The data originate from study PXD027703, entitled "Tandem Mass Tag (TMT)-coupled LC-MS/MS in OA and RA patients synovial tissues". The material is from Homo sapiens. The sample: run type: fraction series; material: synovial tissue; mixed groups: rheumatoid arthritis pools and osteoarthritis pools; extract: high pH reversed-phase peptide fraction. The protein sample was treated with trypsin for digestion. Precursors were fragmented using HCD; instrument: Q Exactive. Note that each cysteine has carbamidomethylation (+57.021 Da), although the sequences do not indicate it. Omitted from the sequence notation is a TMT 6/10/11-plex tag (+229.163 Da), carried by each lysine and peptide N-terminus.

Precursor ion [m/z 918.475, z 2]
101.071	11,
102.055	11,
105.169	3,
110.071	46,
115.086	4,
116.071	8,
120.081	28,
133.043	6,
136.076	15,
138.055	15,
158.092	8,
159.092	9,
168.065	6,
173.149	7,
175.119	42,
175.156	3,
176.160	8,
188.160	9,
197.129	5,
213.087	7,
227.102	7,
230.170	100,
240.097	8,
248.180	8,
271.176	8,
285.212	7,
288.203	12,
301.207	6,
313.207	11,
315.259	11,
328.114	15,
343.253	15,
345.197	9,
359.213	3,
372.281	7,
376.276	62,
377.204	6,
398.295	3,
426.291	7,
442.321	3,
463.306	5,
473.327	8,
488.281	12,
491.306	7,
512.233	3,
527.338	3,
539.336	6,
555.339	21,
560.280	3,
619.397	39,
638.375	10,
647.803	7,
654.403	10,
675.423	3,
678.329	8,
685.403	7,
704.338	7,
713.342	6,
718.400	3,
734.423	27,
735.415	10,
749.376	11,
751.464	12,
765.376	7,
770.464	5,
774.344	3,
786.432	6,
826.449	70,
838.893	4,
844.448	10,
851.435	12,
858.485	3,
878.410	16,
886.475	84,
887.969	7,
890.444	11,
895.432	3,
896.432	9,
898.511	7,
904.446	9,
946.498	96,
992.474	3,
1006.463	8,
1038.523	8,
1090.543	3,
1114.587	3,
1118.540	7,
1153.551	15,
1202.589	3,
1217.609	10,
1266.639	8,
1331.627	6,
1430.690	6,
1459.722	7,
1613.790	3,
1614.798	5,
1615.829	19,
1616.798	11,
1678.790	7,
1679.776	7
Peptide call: M(+15.99)LEVGDPDDLAFLR
Estimated probability: 0.99
Competing matches: none close
Formula: C78[13C]4H131N18[15N]O26S | Theoretical neutral mass: 1834.9338 Da | Backbone bonds with an ion: 8 of 13 | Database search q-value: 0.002 | Source protein: Mannosyl-oligosaccharide glucosidase (MOGS, Q13724) | Taxon: Homo sapiens | Specificity: one end was not made by the enzyme
Fragment assignments: 230.17 [whole tag] | 946.50 [y8] | 886.48 [prec-CH4SO++] | 826.45 [b6-CH4SO] | 175.12 [y1] | 619.40 [y5] | 120.08 [imm. F] | 734.42 [y6] | 328.11 [internal DPD] | 1153.55 [b9-CH4SO] | 288.20 [y2] | 102.06 [imm. E] | 890.44 [b6] | 654.40 [b4-CH4SO] | 1217.61 [y11] | 1038.52 [b8-CH4SO] | 271.18 [y2-NH3] | 1266.64 [b10-CH4SO] | 158.09 [y1-NH3] | 1459.72 [y13] | 426.29 [b2-CH4SO] | 1118.54 [y10] | 377.20 [b1] | 718.40 [b4] | 512.23 [internal PDDLA]